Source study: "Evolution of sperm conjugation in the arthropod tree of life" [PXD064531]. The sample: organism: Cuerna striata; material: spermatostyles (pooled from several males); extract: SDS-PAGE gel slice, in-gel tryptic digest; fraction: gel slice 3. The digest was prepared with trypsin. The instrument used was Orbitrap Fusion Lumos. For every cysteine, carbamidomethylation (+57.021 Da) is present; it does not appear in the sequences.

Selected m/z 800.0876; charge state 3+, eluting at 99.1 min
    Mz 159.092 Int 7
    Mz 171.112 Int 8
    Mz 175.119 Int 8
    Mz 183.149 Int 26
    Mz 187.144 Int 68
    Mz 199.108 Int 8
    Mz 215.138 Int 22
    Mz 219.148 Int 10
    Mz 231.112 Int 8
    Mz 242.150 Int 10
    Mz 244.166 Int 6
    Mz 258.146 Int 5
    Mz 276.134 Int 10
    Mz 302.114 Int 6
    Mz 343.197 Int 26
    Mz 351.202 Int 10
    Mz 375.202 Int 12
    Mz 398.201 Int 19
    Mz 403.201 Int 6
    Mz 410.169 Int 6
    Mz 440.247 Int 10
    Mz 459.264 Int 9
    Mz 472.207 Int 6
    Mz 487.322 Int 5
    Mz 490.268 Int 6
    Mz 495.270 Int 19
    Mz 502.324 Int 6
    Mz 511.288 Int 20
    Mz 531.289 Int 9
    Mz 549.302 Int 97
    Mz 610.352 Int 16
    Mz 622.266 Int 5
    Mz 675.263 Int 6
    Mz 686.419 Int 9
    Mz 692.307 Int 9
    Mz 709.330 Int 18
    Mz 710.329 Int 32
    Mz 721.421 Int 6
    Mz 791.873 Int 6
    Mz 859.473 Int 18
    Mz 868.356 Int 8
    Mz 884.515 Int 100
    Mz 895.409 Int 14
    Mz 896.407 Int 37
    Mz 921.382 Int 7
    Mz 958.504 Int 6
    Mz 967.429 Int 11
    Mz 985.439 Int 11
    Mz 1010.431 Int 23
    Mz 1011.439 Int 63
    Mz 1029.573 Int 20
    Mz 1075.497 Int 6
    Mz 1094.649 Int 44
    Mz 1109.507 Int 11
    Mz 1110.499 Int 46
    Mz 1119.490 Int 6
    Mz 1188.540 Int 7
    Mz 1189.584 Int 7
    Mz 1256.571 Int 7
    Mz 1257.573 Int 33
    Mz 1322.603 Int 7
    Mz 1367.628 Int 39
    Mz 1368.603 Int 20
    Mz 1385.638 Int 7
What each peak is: 244.166 (y4++), 258.146 (y2-NH3), 487.322 (y4), 622.266 (b5), 686.419 (y6), 868.356 (b7-H2O), 884.515 (y8), 967.429 (b8-H2O), 985.439 (b8), 1094.649 (y10)
Match: MAQQYYTVYGVPIPTAQLVQK (prob. 90%)
Modified residues: none
Precursor mass error: +0.3 ppm
Explained intensity: 18%
Cleavages seen: 6 of 20
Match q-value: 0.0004
Residues whose order the peaks leave open: M1-Y5, Y6-V8, Y9-V11, P12-I13, P14-T15, A16-Q17, L18-K21
Likely interfering peptide: TIQFVDWCPTGFK, 2+, precursor 799.89. Ions: 215.138 (b2), 343.197 (b3), 351.202 (y3), 490.268 (b4), 549.302 (y5), 709.330 (y6), 895.409 (y7), 1010.431 (y8), 1109.507 (y9), 1256.571 (y10)